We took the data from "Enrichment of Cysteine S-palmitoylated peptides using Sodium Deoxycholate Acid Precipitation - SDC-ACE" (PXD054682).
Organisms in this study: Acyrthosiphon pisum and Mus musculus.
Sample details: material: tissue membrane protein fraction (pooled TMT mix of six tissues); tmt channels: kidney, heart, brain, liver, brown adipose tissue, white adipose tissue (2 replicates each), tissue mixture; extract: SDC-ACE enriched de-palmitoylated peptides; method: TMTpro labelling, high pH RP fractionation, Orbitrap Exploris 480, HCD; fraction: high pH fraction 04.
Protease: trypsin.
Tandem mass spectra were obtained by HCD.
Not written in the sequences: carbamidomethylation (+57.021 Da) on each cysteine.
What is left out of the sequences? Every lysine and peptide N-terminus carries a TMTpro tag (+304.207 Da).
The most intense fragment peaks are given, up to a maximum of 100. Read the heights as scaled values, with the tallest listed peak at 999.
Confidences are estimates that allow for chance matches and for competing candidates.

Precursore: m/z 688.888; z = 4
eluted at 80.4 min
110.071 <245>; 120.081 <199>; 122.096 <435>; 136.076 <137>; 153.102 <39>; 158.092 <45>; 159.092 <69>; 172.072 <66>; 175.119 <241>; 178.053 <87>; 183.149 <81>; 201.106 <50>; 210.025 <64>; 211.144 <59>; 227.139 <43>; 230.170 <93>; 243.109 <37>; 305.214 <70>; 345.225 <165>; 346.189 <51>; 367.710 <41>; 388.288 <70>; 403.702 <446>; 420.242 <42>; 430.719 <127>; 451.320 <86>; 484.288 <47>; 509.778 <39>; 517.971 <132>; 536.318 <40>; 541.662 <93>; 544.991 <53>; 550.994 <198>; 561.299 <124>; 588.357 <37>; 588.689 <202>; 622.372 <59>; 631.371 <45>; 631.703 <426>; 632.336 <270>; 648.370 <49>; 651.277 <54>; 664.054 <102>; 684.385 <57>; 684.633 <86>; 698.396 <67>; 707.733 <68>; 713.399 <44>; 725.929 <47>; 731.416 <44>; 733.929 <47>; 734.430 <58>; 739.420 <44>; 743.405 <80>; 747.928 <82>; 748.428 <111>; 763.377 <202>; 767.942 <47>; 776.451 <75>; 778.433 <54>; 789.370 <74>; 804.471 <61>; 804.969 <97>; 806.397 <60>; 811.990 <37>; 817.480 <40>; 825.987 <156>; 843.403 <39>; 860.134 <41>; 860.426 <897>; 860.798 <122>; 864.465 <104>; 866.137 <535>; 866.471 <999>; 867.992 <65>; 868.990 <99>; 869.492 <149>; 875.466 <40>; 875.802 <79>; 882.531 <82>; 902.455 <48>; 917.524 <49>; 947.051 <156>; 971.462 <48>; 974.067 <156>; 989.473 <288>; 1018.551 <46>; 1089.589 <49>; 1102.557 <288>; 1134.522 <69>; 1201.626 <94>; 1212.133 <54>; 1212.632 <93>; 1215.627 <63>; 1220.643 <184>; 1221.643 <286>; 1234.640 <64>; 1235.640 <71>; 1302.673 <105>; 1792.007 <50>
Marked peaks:
- y1, 175.119
- y3, 345.225
- y5, 561.299
- y6, 632.336
- y7, 763.377
- y8, 860.426
- y8^2, 430.719
- y9, 989.473
- y10, 1102.557
- y11, 1201.626
- y12, 1302.673
- y13^2, 867.992
- y14^2, 917.524
- y15^2, 974.067
- y18^3, 778.433
- b1, 420.242
- b3^2, 346.189
- b4, 806.397
- b4^2, 403.702
- b6, 1018.551
- b6^2, 509.778
- b7^2, 725.929
- b7^3, 484.288
- b8^2, 776.451
- b8^3, 517.971
- b9^2, 825.987
- b9^3, 550.994
- b10^2, 882.531
- b10^3, 588.689
- b11^2, 947.051
- b11^3, 631.703
- b12^3, 664.054
- b13^3, 707.733
- b14^3, 731.416
- b18^3, 860.134
- y1-17, 158.092
- y8-17, 843.403
- y9-18, 971.462
- b4-17, 789.370
- b5-17, 902.455
- b8-17^2, 767.942
- b9-17^2, 817.480
- precursor-18^4, 684.385
- precursor-17^4, 684.633
- cleaved tag, 305.214
Best candidate: DRDDIVKTVIEPMASEGLR, 99%
Modifications: only the fixed ones; Chemical formula: C106[13C]14H204N28[15N]4O38S; Monoisotopic mass: 2751.5086 Da; Explained intensity: 50%; Backbone bonds with an ion: 15 of 18; Observed mass: 2751.523 Da; Order not fixed by the main ion series: R2-D3, S15-E16, G17-L18